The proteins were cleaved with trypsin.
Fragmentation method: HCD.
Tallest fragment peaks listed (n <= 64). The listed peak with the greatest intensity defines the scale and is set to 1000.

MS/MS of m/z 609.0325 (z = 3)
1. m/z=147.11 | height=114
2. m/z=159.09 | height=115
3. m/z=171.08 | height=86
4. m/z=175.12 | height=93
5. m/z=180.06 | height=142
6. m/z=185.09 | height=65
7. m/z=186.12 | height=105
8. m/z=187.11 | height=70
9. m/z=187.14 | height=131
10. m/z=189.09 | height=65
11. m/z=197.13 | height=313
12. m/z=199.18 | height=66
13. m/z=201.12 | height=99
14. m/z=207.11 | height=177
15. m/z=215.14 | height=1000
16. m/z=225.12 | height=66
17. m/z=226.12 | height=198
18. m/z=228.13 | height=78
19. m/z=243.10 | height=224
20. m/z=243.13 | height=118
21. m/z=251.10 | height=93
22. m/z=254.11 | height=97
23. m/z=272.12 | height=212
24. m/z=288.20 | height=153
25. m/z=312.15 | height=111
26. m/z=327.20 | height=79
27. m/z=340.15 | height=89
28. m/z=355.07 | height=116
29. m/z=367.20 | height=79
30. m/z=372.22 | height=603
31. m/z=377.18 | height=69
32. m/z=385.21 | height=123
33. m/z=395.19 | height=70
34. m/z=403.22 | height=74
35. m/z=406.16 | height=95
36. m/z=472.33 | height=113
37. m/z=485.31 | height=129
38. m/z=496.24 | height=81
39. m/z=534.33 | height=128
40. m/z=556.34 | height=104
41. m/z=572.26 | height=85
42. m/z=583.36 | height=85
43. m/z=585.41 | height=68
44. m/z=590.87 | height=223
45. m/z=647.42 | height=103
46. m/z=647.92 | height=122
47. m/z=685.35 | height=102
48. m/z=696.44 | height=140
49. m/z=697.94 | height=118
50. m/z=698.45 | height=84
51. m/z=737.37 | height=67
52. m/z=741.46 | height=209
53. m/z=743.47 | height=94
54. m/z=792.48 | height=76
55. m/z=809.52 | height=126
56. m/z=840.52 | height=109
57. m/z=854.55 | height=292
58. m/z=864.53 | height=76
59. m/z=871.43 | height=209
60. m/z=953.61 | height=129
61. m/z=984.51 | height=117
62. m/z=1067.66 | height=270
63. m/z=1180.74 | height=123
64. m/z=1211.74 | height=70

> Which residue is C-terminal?
Lysine, K.

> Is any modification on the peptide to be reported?
Yes. On the peptide: carbamidomethylation on K11.

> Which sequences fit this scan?
EISTTLLNVIK[+57.0215]ALPQK 0.90

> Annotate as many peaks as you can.
147.11 is y1, 171.08 is internal-ST-H2O, 189.09 is internal-ST, 201.12 is internal-IS, 215.14 is a2, 225.12 is b2-H2O, 226.12 is internal-PQ, 228.13 is internal-LN, 243.13 is b2, 312.15 is b3-H2O, 327.20 is internal-LNV, 372.22 is y3, 403.22 is internal-ISTT, 485.31 is y4, 534.33 is y9^2, 556.34 is y5, 590.87 is y10^2, 647.42 is y11^2, 647.92 is y11^2 13C, 697.94 is y12^2, 741.46 is y6, 854.55 is y7, 953.61 is y8, 1067.66 is y9, 1180.74 is y10

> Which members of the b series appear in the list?
b2.

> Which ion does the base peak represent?
m/z 215.14 is due to a2, that is, the first 2 residues (EI), charge 1+, minus CO.

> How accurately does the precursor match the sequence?
The m/z should be 609.0313 in theory, so the error is +2.0 ppm.

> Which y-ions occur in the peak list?
y1, y3, y4, y5, y6, y7, y8, y9, y10, y11 and y12.